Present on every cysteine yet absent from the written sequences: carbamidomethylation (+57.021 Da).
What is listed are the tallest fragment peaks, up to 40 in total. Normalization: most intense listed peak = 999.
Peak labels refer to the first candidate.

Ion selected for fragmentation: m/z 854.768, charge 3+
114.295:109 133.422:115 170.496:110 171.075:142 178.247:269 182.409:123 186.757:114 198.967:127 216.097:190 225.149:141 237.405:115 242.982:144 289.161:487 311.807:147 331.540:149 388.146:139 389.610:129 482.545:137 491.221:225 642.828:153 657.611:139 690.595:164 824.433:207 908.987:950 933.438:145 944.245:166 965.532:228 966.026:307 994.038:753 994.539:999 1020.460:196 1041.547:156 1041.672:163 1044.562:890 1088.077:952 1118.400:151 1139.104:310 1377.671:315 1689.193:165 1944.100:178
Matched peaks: 289.161 y2 +NR | 491.221 y4 +SD | 933.438 y9 | 1020.460 y10 +S | 1377.671 y13 +PFL | 908.987 y17²⁺ | 965.532 y18²⁺ +L | 994.038 y19²⁺ +G | 1044.562 y20²⁺ +T | 1088.077 y21²⁺ +S | 388.146 b4 | 216.097 int NT | 966.026 y18²⁺+i | 994.539 y19²⁺+i
Best hit: GDNTSTGLGLLRPFLSGSNALSDNR, 90%
Modified residues: none; Monoisotopic mass: 2561.2834 Da; Matched intensity: 63%; Peptide ends: one end was not made by the enzyme

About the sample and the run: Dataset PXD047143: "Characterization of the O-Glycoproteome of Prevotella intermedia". Taxonomy: Prevotella intermedia ATCC 25611 = DSM 20706. Digested with trypsin. Acquisition was done on Orbitrap Fusion Lumos.